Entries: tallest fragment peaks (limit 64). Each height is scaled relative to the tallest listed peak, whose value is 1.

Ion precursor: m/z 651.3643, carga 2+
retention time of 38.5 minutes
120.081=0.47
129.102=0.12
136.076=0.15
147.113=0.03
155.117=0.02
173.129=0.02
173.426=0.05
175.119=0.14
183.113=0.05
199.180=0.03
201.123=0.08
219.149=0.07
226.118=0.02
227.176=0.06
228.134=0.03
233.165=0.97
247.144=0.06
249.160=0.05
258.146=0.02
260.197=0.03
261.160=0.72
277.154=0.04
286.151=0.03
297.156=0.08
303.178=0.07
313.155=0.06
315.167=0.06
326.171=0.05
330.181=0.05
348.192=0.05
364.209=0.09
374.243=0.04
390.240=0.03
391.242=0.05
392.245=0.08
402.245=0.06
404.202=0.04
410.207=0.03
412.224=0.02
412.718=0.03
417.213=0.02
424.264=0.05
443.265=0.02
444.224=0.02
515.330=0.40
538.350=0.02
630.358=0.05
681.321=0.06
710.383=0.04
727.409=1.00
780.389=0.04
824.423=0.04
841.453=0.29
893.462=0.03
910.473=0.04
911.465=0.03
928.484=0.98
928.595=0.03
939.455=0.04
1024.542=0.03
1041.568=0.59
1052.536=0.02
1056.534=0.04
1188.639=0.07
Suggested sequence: LFISNPDLVQR (prob. 99%)
Error: +0.1 ppm; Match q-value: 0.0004; Protein: NADH:flavin oxidoreductase/NADH oxidase N-terminal domain-containing protein (BVRB_001000, A0A0J8DZ88); Measured neutral mass: 1300.714 Da; Order taken from the database: none
Matched peaks: 727.409 = y6; 928.484 = y8; 233.165 = a2; 261.160 = b2; 1041.568 = y9; 120.081 = imm F; 515.330 = y4; 841.453 = y7; 175.119 = y1; 364.209 = y6++; 201.123 = int(IS); 297.156 = int(ISN-H2O); 1188.639 = y10; 303.178 = y2; 402.245 = y3; 315.167 = int(ISN); 326.171 = int(PDL); 630.358 = y5; 330.181 = int(FIS-H2O); 183.113 = int(IS-H2O); 348.192 = int(FIS); 824.423 = y7-NH3; 910.473 = y8-H2O; 710.383 = y6-NH3; 374.243 = b3; 1024.542 = y9-NH3; 286.151 = y2-NH3; 228.134 = int(VQ); 911.465 = y8-NH3; 412.718 = y7-NH3++; 173.129 = int(IS-CO); 412.224 = y7-H2O++; 443.265 = b4-H2O

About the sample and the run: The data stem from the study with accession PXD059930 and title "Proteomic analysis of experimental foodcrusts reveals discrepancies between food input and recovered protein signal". The protein sample was treated with trypsin for digestion. Acquisition details: instrument Orbitrap Fusion, fragmentation HCD.